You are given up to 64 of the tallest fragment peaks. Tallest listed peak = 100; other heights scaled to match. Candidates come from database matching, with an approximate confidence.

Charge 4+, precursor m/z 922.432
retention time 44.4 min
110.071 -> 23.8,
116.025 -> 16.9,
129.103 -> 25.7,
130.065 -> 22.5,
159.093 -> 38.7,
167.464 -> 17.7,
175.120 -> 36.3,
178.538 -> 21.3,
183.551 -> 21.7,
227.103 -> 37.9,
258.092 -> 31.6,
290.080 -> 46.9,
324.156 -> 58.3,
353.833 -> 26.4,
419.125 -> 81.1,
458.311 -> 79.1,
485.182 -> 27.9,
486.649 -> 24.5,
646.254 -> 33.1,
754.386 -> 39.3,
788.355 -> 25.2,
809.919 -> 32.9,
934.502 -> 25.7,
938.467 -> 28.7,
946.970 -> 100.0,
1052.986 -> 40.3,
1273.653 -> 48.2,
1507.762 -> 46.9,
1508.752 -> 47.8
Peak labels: 110.071 is imm. H; 159.093 is imm. W; 175.120 is y1; 227.103 is PE internal; 258.092 is PC[Carbamidomethyl] internal; 290.080 is b2; 324.156 is PPE internal; 419.125 is b3; 458.311 is y4; 646.254 is b5; 754.386 is y13++; 946.970 is y16++; 1052.986 is y18++; 1273.653 is y11; 1507.762 is y13
Rank 1: C[Carbamidomethyl]EEVQLQPPEVWSPDPC[Carbamidomethyl]QPHSHDFLTDAIVR
Posterior probability: 90%
Calculated mass: 3685.6930 Da; Intensity explained: 67%; Cleavages seen: 9 of 30; Protein: E3 ubiquitin-protein ligase TRIM41 (TRIM41, Q8WV44); Protein positions: 389-419; Residues the ladder does not order: C1-E2, V4-Q5, L6-S13, P14-D15, P16-Q18, P19-H20, S21-D27, A28-V30

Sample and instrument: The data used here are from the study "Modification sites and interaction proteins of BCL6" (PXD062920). Source organism: Homo sapiens. The study maps post-translational modification sites of the transcriptional repressor BCL6 and identifies its interacting proteins. BCL6 immunocomplexes were separated by gel, and the BCL6 band was excised and analysed by mass spectrometry. Experimental condition: material: BCL6 immunocomplex gel band; extract: BCL6 immunoprecipitation, in-gel trypsin digest; treatment: bait: BCL6. Protein digestion was performed with trypsin. The mass spectrometer used was Orbitrap Fusion Lumos, with HCD as the fragmentation method.